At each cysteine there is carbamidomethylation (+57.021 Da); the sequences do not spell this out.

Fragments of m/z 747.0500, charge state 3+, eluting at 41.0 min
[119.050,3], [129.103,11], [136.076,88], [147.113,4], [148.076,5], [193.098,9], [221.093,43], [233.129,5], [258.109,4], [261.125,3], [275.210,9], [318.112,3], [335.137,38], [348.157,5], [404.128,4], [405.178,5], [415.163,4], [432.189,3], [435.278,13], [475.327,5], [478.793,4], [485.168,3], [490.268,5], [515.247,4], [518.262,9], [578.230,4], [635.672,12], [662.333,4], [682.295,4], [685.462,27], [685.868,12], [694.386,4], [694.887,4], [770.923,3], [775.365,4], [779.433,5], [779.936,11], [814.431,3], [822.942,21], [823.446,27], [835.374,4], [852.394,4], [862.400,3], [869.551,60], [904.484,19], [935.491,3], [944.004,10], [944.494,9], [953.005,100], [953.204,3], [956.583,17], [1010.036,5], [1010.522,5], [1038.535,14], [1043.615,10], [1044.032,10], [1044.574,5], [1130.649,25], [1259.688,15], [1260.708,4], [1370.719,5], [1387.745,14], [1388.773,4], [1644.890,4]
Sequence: YGNPYSGIQESSSPSPLSIKK (prob. 99%)
PTMs: none
Elemental formula: C99H155N25O34
Calculated mass: 2238.1168 Da
Protein: Calcium-binding and coiled-coil domain-containing protein 2 (CALCOCO2, Q13137)
Neutral mass: 2238.128 Da
Order taken from the database: G7-I8, P14-S15, P16-L17, S18-I19
Annotated peaks: y1 (147.113), y2 (275.210), y4 (475.327), y6 (685.462), y8 (869.551), y8++ (435.278), y9 (956.583), y9++ (478.793), y10 (1043.615), y11 (1130.649), y12 (1259.688), y13 (1387.745), y13++ (694.386), y15++ (779.433), y16 (1644.890), y16++ (822.942), y17++ (904.484), y18++ (953.005), y18+++ (635.672), y19++ (1010.036), y20++ (1038.535), b2 (221.093), b3 (335.137), b4 (432.189), b6 (682.295), b8 (852.394), y1-H2O (129.103), y13-NH3 (1370.719), y13-NH3++ (685.868), y15-NH3++ (770.923), y16-NH3++ (814.431), y18-H2O++ (944.004), y18-NH3++ (944.494), b3-NH3 (318.112), b4-NH3 (415.163), b5-NH3 (578.230), b8-NH3 (835.374), a2 (193.098), int PY-CO (233.129), int QE (258.109), int PY (261.125), int PYS (348.157), int PYSG (405.178), int PYSGI (518.262), Imm-Y (136.076), y13++ iso1 (694.887), y16++ iso1 (823.446)

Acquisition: The sample analysed here came from Homo sapiens. The peptide ions were fragmented by HCD.